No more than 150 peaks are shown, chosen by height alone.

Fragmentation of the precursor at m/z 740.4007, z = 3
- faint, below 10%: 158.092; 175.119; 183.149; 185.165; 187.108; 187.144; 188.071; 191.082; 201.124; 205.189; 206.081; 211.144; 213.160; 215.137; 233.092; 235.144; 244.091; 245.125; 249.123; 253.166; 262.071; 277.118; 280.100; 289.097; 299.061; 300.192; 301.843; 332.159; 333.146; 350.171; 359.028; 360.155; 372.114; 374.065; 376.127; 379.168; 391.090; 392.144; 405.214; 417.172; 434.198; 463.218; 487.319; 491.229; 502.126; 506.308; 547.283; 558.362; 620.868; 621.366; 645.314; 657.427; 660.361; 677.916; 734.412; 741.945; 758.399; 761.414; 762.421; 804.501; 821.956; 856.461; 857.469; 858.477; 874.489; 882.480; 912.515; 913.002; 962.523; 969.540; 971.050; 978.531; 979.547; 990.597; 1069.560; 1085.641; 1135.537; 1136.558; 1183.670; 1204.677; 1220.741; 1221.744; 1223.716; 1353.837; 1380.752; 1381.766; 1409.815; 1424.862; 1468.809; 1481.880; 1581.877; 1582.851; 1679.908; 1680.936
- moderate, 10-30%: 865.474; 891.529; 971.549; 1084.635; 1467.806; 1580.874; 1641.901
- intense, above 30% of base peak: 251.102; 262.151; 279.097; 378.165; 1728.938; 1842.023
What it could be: {"DYVLSC[Carbamidomethyl]GALRPLLTLLGDSR": "almost certain"}
Formula: C97H163N27O30S | Calculated monoisotopic mass: 2218.1780 Da | Share of listed intensity explained: 71% | Cleavages seen: 15 of 19 | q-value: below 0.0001 | Order not shown by the fragments: D1-Y2, A8-L9, P11-L12, G17-D18
Interpreted peaks: 158.09 is y1-17 | 175.12 is y1 | 183.15 is internal PL-28 | 185.17 is internal VL-28 | 187.14 is internal LT-28 | 201.12 is internal LS | 211.14 is internal PL | 213.16 is internal VL | 215.14 is internal LT | 245.13 is y2-17 | 251.10 is a2 | 262.15 is y2 | 279.10 is b2 | 280.10 is b2 isotope | 289.10 is internal C[Carbamidomethyl]GA | 300.19 is internal VLS | 350.17 is a3 | 360.16 is b3-18 | 376.13 is internal SC[Carbamidomethyl]GA | 378.17 is b3 | 379.17 is b3 isotope | 417.17 is y4-17 | 434.20 is y4 | 547.28 is y5 | 620.87 is y11^2 | 660.36 is y6 | 761.41 is y7 | 762.42 is y7 isotope | 856.46 is y16-17^2 | 874.49 is y8 | 912.52 is y17-18^2 | 913.00 is b17-18^2 | 971.05 is y18^2 | 1084.64 is y10 | 1085.64 is y10 isotope | 1223.72 is y11-17 | 1424.86 is y13 | 1481.88 is y14 | 1641.90 is y15 | 1728.94 is y16 | 1842.02 is y17

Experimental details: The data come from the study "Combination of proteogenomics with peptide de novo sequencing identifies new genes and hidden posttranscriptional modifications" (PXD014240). Derived from Sordaria macrospora. Recorded for this sample: strain: R19027 (wild type); genotype: wild type; genome: PRJNA391581; material: mycelium; time: 7 days; medium: BMM liquid medium; method: trypsin digestion, pH 8. The protein sample was treated with trypsin for digestion.